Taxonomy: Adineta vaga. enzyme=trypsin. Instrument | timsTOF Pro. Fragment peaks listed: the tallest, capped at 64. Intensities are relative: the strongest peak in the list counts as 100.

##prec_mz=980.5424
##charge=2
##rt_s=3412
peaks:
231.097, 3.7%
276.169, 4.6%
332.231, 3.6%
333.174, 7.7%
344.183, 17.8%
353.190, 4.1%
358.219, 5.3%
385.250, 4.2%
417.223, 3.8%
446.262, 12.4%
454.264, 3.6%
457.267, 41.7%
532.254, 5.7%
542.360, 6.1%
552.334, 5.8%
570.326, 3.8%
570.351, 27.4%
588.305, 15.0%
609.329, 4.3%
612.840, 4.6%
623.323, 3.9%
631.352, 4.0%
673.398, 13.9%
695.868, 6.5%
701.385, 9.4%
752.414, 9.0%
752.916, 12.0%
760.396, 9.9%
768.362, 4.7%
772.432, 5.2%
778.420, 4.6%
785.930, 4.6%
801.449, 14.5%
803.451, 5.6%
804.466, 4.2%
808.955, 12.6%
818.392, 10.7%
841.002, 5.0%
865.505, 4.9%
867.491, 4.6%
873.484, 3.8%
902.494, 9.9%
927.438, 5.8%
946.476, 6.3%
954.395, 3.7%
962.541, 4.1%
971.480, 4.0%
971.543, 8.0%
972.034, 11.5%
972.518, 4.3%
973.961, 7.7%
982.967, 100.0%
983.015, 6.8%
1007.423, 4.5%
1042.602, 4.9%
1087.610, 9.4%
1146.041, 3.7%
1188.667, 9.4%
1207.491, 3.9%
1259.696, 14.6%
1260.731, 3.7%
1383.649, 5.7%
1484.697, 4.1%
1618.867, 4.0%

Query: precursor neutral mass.
It comes to 1959.070 Da, via (m/z − 1.00728) × 2.

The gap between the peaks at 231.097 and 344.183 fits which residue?
Taking the difference yields 113.086, in agreement with leucine or isoleucine (L/I), residue mass 113.084.

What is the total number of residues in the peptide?
17 residues long.

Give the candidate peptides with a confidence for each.
TEIIIMATK(cam)TQQVLGEK - 90%

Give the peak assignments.
333.17 y3, 446.26 y4, 673.40 y6, 801.45 y7, 902.49 y8, 1087.61 y9, 1188.67 y10, 1259.70 y11, 695.87 y12++, 752.41 y13++, 808.96 y14++, 865.51 y15++, 231.10 b2, 344.18 b3, 457.27 b4, 570.35 b5, 701.39 b6, 772.43 b7, 873.48 b8, 552.33 b5-H2O, 542.36 a5, 971.54 prec-H2O++, 972.03 prec-NH3++, 358.22 internal IIM, 752.92 y13++ M+1

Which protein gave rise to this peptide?
40S ribosomal protein S3 (EDS130_LOCUS15747, A0A814I4Z5, Adineta ricciae), residues 48 to 64; it is shared, with other genes numbering 5.

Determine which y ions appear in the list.
y3, y4, y6, y7, y8, y9, y10, y11, y12, y13, y14 and y15.

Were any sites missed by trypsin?
No site was missed.